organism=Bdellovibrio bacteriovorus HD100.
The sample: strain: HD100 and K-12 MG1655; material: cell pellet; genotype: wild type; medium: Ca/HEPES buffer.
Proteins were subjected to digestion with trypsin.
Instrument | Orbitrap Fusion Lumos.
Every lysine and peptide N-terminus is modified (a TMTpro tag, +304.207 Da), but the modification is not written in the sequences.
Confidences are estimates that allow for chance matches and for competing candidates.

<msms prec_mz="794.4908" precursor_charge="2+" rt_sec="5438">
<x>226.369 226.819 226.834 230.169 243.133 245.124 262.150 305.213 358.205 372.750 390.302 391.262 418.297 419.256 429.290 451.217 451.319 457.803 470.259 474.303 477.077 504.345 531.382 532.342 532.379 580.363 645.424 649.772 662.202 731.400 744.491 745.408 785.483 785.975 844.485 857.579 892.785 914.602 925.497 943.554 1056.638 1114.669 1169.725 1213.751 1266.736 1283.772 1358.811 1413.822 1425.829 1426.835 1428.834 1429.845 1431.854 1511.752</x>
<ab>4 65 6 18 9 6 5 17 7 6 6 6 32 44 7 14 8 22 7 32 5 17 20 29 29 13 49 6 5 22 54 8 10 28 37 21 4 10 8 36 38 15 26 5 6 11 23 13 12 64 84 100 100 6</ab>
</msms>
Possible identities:
1. NILVIGAEVLSR, confident
Modified residues: only the fixed ones
Theoretical neutral mass: 1586.9680 Da
Precursor mass error: -0.6 ppm
Protein's organism: Bdellovibrio bacteriovorus
Stretches of unproven order: A7-E8, S11-R12
Peak labels:
| m/z | ion |
|---|---|
| 245.124 | y2-NH3 |
| 262.150 | y2 |
| 305.213 | cleaved tag |
| 358.205 | y3-NH3 |
| 391.262 | a1 |
| 419.256 | b1 |
| 474.303 | y4 |
| 504.345 | a2 |
| 532.342 | b2 |
| 645.424 | b3 |
| 731.400 | y7 |
| 744.491 | b4 |
| 785.483 | p-H2O²⁺ |
| 785.975 | p-NH3²⁺ |
| 844.485 | y8 |
| 857.579 | b5 |
| 914.602 | b6 |
| 943.554 | y9 |
| 1056.638 | y10 |
| 1114.669 | b8 |
| 1169.725 | y11 |
| 1213.751 | b9 |